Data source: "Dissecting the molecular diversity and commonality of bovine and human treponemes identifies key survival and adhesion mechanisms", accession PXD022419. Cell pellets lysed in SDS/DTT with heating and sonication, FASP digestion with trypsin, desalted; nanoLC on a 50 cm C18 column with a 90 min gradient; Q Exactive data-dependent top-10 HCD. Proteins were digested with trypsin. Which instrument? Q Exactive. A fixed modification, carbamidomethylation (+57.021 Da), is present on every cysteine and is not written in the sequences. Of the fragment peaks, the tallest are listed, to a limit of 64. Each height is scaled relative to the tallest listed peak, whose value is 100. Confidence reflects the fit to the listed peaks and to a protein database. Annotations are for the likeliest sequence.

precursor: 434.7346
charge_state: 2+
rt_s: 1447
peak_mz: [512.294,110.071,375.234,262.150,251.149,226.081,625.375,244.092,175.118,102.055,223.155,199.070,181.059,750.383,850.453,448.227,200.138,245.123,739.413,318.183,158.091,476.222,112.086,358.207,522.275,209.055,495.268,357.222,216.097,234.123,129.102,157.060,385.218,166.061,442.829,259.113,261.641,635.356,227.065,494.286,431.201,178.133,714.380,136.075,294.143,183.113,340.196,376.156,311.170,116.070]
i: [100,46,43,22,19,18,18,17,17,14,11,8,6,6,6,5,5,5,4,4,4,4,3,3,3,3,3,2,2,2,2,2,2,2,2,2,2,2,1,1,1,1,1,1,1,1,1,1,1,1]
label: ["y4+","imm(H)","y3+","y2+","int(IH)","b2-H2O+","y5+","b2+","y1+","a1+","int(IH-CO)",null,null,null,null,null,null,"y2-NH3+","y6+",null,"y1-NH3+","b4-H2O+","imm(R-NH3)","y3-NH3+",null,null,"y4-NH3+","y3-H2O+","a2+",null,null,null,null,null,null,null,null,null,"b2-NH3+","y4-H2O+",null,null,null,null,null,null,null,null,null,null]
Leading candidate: ENIHLSR (confidence 0.99)
Modified residues: none
Formula: C36H61N13O12
Calculated monoisotopic mass: 867.4563 Da
Precursor error: -1.9 ppm
Intensity explained: 83%
Bonds covered: 6 of 6
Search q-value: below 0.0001
From protein: Solute-binding protein family 5 domain-containing protein (HMPREF9195_01266, A0AA87NS15)
Residues: 239-245
Observed mass: 867.455 Da
Order taken from the database: none